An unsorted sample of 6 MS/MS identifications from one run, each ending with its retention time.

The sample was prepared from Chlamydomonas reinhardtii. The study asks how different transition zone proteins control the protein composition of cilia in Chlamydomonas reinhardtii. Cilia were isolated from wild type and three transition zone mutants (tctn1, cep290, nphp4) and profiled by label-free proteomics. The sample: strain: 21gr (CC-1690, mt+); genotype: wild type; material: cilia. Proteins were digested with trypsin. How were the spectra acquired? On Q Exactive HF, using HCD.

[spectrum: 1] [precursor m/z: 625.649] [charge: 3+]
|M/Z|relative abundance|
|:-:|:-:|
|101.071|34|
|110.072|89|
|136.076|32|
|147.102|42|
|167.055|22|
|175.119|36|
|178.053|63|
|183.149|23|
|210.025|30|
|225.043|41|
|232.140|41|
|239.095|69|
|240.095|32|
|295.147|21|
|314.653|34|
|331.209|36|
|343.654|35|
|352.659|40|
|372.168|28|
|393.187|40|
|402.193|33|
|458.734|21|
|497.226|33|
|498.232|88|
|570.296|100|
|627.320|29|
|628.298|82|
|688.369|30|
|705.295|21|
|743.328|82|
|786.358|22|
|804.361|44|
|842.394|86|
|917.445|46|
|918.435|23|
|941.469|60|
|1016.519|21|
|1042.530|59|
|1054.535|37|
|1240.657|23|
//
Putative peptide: QGGGPTHSVLVVDC(+57.02)HVGR
Certainty: 99%
Other possibilities: none close
Annotation:
110.072  imm(H)
498.232  b6+
842.394  y7+
743.328  y6+
628.298  y5+
941.469  y8+
917.445  b10-NH3+
804.361  b9-NH3+
232.140  y2+
352.659  b8-H2O++
393.187  int GPTH
1054.535  y9+
331.209  y3+
175.119  y1+
101.071  a1+
314.653  y5++
402.193  b9-H2O++
372.168  y6++
1240.657  y11+
1016.519  b11-NH3+
458.734  b10-H2O++
705.295  b8-NH3+
Eluted at 42.6 min

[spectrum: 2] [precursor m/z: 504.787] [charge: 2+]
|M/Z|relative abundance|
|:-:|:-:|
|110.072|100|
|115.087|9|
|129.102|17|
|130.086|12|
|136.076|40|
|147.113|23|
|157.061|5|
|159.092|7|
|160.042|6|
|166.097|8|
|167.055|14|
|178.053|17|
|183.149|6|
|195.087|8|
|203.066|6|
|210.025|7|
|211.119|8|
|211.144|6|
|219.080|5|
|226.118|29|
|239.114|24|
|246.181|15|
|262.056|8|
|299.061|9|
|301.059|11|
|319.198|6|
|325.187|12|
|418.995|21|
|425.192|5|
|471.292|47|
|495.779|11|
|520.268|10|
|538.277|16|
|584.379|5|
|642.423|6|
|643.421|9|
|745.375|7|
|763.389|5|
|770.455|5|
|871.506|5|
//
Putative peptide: HTWLPQVK
Certainty: 99%
Other possibilities: none close
Annotation:
110.072  imm(H)
471.292  y4+
226.118  int PQ
239.114  b2+
147.113  y1+
129.102  y1-H2O+
538.277  b4+
246.181  y2+
130.086  y1-NH3+
325.187  int PQV
495.779  prec-H2O++
520.268  b4-H2O+
211.119  a2+
745.375  b6-H2O+
159.092  imm(W)
211.144  int LP
183.149  int LP-CO
871.506  y7+
770.455  y6+
763.389  b6+
584.379  y5+
425.192  b3+
Eluted at 44.8 min

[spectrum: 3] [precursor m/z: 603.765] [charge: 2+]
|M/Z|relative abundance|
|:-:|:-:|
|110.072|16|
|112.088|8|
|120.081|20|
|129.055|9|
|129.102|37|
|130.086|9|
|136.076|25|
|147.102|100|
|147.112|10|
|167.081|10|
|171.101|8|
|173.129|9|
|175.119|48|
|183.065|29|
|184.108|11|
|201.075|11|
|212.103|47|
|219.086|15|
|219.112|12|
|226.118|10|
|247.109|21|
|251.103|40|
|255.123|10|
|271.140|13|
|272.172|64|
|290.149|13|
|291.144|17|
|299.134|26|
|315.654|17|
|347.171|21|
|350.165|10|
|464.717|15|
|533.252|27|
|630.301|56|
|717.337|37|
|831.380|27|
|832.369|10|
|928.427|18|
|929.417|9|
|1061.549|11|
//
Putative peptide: DYPNSPPTC(+57.02)R
Certainty: 99%
Other possibilities: none close
Annotation:
630.301  y5+
175.119  y1+
251.103  a2+
717.337  y6+
831.380  y7+
533.252  y4+
299.134  int PNS
136.076  imm(Y)
928.427  y8+
315.654  y5++
464.717  y8++
350.165  y6-H2O++
112.088  imm(R-NH3)
Eluted at 14.7 min

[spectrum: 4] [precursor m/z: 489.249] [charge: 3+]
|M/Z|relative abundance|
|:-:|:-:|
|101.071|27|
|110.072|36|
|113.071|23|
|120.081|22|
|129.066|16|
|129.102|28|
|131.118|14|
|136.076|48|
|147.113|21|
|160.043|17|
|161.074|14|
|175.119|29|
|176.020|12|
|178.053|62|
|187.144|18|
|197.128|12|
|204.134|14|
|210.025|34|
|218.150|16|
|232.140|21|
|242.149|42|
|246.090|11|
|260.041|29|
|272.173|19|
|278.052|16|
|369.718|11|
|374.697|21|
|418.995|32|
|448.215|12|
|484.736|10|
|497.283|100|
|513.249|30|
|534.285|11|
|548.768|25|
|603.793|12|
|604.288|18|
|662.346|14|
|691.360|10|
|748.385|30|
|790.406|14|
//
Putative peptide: GALQAGGYGGHPQPR
Certainty: 99%
Other possibilities: none close
Annotation:
497.283  y4+
136.076  imm(Y)
242.149  b3+
110.072  imm(H)
513.249  y10++
748.385  y7+
175.119  y1+
101.071  a2+
548.768  y11++
374.697  y7++
272.173  y2+
604.288  y12-NH3++
129.066  b2+
691.360  y6+
484.736  y9++
Eluted at 13.9 min

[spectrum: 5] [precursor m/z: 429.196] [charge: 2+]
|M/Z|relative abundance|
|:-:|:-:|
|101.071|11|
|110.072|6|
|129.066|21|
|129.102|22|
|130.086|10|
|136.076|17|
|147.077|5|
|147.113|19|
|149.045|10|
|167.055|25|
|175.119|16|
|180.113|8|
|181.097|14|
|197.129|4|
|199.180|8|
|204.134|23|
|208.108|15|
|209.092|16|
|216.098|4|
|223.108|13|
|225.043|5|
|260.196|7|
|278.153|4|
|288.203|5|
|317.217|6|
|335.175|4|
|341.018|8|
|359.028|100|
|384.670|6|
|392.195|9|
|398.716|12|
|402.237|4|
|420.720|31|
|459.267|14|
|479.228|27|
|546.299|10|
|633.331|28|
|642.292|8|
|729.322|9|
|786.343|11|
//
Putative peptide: AGSYSGGMK
Certainty: 99%
Other possibilities: none close
Annotation:
479.228  y5+
129.102  y1-H2O+
129.066  b2+
147.113  y1+
136.076  imm(Y)
101.071  a2+
786.343  y8+
130.086  y1-NH3+
392.195  y4+
729.322  y7+
642.292  y6+
384.670  y8-H2O++
278.153  y2+
216.098  b3+
335.175  y3+
Eluted at 4.9 min

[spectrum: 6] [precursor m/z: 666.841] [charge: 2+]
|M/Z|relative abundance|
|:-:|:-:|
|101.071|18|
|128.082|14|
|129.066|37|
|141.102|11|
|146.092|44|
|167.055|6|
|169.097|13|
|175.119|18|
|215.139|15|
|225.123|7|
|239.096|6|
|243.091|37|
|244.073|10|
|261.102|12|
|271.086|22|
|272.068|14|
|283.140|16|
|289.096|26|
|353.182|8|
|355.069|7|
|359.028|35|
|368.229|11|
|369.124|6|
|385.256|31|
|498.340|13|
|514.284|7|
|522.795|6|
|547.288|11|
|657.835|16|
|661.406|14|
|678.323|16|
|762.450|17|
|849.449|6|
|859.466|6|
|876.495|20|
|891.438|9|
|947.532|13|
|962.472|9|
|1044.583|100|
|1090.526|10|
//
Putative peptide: QC(+57.02)PANTYLPLR
Certainty: 99%
Other possibilities: none close
Annotation:
1044.583  y9+
385.256  y3+
289.096  b2+
271.086  b2-H2O+
876.495  y7+
101.071  a1+
175.119  y1+
762.450  y6+
283.140  int PAN
657.835  prec-H2O++
661.406  y5+
272.068  b2-NH3+
169.097  int PA
947.532  y8+
498.340  y4+
261.102  a2+
141.102  int PA-CO
368.229  y3-NH3+
514.284  y9-NH3++
522.795  y9++
859.466  y7-NH3+
369.124  b3-NH3+
Eluted at 75.7 min